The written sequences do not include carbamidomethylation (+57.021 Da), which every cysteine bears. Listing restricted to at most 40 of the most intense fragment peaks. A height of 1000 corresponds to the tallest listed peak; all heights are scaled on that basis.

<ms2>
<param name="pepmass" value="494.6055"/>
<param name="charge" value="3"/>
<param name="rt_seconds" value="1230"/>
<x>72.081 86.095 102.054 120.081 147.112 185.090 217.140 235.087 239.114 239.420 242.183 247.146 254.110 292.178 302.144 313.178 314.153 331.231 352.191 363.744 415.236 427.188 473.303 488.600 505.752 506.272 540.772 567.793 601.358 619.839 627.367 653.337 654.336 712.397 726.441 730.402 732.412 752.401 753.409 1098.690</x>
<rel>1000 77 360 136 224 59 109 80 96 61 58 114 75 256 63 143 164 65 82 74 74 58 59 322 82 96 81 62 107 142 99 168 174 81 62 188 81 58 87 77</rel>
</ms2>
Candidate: THLPGFVEQAAALK (secure, 99%)
Modified residues: none
Formula: C68H108N18O19
Calculated monoisotopic mass: 1480.8038 Da
Share of listed intensity explained: 63%
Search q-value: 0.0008
Precursor neutral mass: 1480.795 Da
Residues whose order the peaks leave open: T1-H2, P4-G5, A12-L13
Fragment assignments: {"72.081": "imm. V", "86.095": "imm. L/I", "102.054": "imm. E", "120.081": "imm. F", "147.112": "y1", "239.114": "b2", "242.183": "y2-H2O", "302.144": "PGF internal", "331.231": "y3", "352.191": "b3", "415.236": "y8²⁺", "473.303": "y5", "488.600": "p-H2O³⁺", "506.272": "b5", "540.772": "b10²⁺", "567.793": "b11-NH3²⁺", "601.358": "y6", "653.337": "b6", "712.397": "y7-H2O", "730.402": "y7", "752.401": "b7"}

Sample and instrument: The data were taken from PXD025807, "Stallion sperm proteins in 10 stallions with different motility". The sample under study is from Equus caballus. Recorded for this sample: material: spermatozoa; method: reversed-phase UHPLC, positive ESI, Q-TOF, auto MS/MS, label-free. Proteins were subjected to digestion with trypsin. Frag. method: CID.